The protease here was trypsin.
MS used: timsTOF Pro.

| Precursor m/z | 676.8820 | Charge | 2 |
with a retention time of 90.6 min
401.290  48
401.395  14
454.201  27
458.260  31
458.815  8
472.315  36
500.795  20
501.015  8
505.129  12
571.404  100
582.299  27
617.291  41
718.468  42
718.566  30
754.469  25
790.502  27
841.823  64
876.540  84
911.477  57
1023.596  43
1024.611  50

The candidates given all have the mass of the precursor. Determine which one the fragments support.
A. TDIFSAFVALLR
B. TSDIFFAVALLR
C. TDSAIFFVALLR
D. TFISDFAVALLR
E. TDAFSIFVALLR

The peptide is TDIFSAFVALLR (A).

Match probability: 99%
Peak assignments: 401.29 [y3], 472.32 [y4], 571.40 [y5], 718.47 [y6], 876.54 [y8], 1023.60 [y9], 617.29 [b6-H2O]